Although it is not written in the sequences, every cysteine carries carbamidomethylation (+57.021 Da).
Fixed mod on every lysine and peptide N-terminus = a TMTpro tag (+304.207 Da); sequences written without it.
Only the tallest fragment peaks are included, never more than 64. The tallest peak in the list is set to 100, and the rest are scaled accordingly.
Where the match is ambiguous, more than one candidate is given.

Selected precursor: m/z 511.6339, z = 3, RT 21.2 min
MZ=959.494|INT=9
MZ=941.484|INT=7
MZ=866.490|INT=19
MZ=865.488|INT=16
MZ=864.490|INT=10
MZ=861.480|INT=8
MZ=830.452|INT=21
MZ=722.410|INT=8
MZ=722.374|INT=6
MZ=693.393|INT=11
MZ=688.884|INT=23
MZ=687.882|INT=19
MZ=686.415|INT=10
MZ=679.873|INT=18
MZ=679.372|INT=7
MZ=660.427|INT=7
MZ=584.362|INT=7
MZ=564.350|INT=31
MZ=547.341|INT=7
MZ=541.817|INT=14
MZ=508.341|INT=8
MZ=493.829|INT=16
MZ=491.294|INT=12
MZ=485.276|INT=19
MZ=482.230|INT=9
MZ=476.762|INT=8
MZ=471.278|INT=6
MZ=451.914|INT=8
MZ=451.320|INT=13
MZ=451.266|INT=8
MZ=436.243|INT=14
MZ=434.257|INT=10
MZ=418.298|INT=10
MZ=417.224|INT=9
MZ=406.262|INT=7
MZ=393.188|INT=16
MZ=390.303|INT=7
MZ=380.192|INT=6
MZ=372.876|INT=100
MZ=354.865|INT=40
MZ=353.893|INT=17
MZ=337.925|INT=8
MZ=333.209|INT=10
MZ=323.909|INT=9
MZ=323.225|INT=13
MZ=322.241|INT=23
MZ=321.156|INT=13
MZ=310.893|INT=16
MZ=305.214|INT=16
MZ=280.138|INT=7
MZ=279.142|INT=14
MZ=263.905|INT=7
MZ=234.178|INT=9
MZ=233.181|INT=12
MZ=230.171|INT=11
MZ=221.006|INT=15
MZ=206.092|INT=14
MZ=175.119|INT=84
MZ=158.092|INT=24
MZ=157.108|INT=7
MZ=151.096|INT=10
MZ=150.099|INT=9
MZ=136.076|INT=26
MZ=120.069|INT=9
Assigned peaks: 175.119 [y1]; 451.266 [y3]; 564.350 [y4]; 693.393 [y5]; 830.452 [y6]; 959.494 [y7]; 418.298 [b1]; 485.276 [b5 2+]; 541.817 [b6 2+]; 157.108 [y1-H2O]; 158.092 [y1-NH3]; 321.156 [y2-NH3]; 941.484 [y7-H2O]; 686.415 [b3-NH3]; 476.762 [b5-NH3 2+]; 390.303 [a1]; 380.192 [internal HEL]; 136.076 [Y immonium]; 305.214 [whole tag]
Suggested sequence: IREHELLYR (0.99)
PTMs: only the fixed ones | Monoisotopic mass: 1531.8796 Da | Precursor error: +0.2 ppm | Protein's organism: Rattus norvegicus | Order taken from the database: L7-Y8

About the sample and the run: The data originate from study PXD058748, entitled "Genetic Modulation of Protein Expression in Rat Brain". Taxonomy: Rattus norvegicus. The proteins underwent trypsin digestion. Setup: Orbitrap Fusion, HCD.